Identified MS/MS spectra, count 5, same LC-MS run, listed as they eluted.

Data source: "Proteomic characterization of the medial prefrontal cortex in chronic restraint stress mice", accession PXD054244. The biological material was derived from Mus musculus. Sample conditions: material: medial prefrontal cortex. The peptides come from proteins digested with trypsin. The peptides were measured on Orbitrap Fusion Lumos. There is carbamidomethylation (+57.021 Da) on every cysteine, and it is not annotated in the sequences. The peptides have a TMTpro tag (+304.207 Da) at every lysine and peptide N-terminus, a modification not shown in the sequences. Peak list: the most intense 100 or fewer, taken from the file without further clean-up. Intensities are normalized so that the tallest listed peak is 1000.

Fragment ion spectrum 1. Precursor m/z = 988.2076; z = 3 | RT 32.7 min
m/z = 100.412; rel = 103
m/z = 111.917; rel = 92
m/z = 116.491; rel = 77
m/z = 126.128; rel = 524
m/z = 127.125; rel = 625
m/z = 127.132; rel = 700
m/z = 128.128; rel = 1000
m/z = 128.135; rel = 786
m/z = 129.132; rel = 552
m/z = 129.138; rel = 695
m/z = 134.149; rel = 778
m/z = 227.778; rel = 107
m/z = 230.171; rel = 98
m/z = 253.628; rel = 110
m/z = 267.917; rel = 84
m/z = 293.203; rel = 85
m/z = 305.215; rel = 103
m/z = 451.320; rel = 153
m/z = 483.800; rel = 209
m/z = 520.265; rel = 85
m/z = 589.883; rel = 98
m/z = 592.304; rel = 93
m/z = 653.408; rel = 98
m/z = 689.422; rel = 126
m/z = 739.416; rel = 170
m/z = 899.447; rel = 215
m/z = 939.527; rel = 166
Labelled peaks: 126.128 is reporter ion, 127.125 is reporter ion, 127.132 is reporter ion, 128.128 is reporter ion, 128.135 is reporter ion, 129.132 is reporter ion, 129.138 is reporter ion, 134.149 is reporter ion, 305.215 is intact tag, 451.320 is y1, 483.800 is b3^2, 589.883 is b5^2, 689.422 is b7^2, 739.416 is y3, 899.447 is y4
Sequence: NKDVLQAETSQQLCCQK
ID confidence: good
Other possibilities: nothing close

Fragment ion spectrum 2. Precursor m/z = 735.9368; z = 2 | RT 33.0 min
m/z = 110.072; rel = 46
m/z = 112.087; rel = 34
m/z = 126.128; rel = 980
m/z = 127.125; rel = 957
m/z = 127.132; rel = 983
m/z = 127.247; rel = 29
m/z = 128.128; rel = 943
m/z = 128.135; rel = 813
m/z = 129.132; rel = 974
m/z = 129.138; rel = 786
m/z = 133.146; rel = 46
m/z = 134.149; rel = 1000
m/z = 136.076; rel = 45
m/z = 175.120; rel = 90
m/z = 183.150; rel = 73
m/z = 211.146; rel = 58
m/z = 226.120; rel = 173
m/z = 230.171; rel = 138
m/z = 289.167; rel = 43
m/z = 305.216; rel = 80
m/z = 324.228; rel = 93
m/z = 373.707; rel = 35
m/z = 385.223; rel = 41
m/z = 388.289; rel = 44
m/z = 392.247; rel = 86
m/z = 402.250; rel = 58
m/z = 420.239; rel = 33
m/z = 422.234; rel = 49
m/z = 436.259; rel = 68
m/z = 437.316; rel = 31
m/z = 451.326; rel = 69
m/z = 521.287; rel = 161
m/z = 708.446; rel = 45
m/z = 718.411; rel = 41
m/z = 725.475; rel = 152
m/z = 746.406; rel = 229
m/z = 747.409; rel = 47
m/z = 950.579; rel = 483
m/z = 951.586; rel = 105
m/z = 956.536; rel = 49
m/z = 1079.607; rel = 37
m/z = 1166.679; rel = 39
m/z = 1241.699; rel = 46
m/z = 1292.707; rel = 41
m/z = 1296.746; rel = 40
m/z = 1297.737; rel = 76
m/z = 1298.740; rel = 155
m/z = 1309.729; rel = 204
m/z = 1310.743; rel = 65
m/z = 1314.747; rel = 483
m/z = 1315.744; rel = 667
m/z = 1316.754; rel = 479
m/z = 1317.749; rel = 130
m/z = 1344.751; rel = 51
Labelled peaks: 112.087 is imm R-NH3, 126.128 is reporter ion, 127.125 is reporter ion, 127.132 is reporter ion, 128.128 is reporter ion, 128.135 is reporter ion, 129.132 is reporter ion, 129.138 is reporter ion, 133.146 is reporter ion, 134.149 is reporter ion, 175.120 is y1, 289.167 is y3, 305.216 is intact tag, 324.228 is internal PII, 385.223 is y4-NH3, 392.247 is b1, 402.250 is y4, 436.259 is internal PQPI, 437.316 is internal PIII, 521.287 is b2, 708.446 is y7-NH3, 718.411 is a4, 725.475 is y7, 746.406 is b4, 747.409 is b4 iso1, 950.579 is y9, 951.586 is y9 iso1, 956.536 is b6, 1079.607 is y10, 1296.746 is b10
Sequence: SEPQPIIIGGR
ID confidence: firm
Other possibilities: nothing close

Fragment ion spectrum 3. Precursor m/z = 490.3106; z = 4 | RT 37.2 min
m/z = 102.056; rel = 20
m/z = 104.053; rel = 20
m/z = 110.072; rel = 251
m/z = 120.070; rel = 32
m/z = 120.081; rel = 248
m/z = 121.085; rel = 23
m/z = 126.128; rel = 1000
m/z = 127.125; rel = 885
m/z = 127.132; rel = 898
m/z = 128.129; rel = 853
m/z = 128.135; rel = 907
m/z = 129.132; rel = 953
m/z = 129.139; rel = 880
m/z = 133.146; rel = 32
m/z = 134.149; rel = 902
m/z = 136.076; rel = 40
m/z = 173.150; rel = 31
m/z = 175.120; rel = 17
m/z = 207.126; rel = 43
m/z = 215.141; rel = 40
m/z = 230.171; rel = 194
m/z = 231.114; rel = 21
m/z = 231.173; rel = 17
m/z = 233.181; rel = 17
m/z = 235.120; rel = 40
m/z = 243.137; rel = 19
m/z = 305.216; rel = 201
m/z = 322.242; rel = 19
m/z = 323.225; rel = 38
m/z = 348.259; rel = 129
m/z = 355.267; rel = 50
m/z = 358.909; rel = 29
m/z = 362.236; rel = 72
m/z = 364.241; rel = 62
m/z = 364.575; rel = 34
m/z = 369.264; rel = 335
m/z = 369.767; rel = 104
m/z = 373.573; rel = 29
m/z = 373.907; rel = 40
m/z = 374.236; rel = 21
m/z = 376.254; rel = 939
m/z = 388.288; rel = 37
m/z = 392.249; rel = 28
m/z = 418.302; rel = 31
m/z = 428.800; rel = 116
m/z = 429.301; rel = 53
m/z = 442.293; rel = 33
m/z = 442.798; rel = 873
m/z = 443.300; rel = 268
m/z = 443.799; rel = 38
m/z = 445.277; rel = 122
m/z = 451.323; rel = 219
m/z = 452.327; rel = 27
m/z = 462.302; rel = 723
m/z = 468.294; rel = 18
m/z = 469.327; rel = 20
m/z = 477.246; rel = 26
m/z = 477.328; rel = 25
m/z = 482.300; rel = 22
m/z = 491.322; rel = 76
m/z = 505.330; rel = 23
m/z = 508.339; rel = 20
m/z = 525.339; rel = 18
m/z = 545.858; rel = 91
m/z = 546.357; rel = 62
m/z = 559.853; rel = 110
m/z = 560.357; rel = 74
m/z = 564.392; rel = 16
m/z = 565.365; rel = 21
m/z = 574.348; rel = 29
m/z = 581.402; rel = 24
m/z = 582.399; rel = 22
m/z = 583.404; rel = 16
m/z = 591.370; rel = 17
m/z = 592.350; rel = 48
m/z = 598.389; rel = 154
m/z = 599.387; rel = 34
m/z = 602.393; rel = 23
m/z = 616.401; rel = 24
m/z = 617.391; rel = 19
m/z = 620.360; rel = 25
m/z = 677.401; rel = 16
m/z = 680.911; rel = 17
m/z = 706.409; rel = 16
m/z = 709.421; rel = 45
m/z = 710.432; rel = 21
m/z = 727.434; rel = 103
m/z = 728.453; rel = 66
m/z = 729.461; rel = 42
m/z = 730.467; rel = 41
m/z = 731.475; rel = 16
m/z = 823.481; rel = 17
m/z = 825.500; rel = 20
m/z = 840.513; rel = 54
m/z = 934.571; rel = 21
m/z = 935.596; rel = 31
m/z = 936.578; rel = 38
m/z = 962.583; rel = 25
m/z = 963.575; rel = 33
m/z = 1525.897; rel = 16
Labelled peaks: 102.056 is imm E, 110.072 is imm H, 120.081 is imm F, 121.085 is imm F iso1, 126.128 is reporter ion, 127.125 is reporter ion, 127.132 is reporter ion, 128.129 is reporter ion, 128.135 is reporter ion, 129.132 is reporter ion, 129.139 is reporter ion, 133.146 is reporter ion, 134.149 is reporter ion, 305.216 is intact tag, 369.264 is b1^2, 369.767 is b1^2 iso1, 373.573 is b4^3, 373.907 is b4^3 iso1, 442.798 is b2^2, 443.300 is b2^2 iso1, 443.799 is b2^2 iso2, 451.323 is y1, 452.327 is y1 iso1, 477.246 is internal PHLE, 559.853 is b4^2, 560.357 is b4^2 iso1, 598.389 is y2, 599.387 is y2 iso1, 616.401 is b5^2, 680.911 is b6^2, 709.421 is y3-H2O, 727.434 is y3, 823.481 is y4-NH3, 840.513 is y4
Sequence: KFPHLEFK
ID confidence: firm
Other possibilities: nothing close

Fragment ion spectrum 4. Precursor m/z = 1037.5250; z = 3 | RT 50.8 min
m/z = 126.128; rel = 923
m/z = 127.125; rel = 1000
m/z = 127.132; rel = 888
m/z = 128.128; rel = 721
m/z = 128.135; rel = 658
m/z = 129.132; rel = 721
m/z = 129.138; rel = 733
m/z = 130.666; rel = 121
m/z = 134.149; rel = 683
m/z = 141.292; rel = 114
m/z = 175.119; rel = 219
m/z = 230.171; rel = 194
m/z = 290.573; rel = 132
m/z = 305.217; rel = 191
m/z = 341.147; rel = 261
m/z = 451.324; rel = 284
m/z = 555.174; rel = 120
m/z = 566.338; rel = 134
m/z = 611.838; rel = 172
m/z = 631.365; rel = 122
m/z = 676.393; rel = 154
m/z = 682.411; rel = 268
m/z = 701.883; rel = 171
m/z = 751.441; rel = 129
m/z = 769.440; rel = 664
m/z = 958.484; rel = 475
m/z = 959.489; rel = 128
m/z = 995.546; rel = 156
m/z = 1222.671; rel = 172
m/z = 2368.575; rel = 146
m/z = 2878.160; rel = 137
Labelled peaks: 126.128 is reporter ion, 127.125 is reporter ion, 127.132 is reporter ion, 128.128 is reporter ion, 128.135 is reporter ion, 129.132 is reporter ion, 129.138 is reporter ion, 134.149 is reporter ion, 175.119 is y1, 305.217 is intact tag, 341.147 is internal PEN, 682.411 is b3, 751.441 is b4-H2O, 769.440 is b4, 958.484 is y8, 959.489 is y8 iso1, 995.546 is b6, 1222.671 is b8
Sequence: YTLSPENLQSLAAQNSMPENMALQR
ID confidence: good
Other possibilities: nothing close

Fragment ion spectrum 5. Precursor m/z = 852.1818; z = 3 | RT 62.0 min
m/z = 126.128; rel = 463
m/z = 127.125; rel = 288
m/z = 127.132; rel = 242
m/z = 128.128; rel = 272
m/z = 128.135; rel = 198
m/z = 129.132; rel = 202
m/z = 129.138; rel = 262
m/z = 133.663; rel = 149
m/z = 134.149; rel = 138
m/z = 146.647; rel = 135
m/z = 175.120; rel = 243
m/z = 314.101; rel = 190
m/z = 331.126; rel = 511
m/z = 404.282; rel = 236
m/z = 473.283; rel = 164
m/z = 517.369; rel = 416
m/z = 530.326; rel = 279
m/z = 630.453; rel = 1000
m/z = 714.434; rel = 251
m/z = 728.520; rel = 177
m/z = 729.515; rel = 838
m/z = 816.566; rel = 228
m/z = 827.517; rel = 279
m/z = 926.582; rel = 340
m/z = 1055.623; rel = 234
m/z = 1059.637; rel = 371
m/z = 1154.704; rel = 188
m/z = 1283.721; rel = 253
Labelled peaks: 126.128 is reporter ion, 127.125 is reporter ion, 127.132 is reporter ion, 128.128 is reporter ion, 128.135 is reporter ion, 129.132 is reporter ion, 129.138 is reporter ion, 134.149 is reporter ion, 175.120 is y1, 331.126 is internal SQD, 404.282 is b1, 473.283 is y4, 517.369 is b2, 630.453 is b3, 714.434 is y6, 729.515 is b4, 816.566 is b5, 827.517 is y7, 926.582 is y8, 1055.623 is y9, 1059.637 is b7, 1154.704 is y10, 1283.721 is y11
Sequence: VIIVSQDLVEVEVLQLQAVR
ID confidence: firm
Other possibilities: nothing close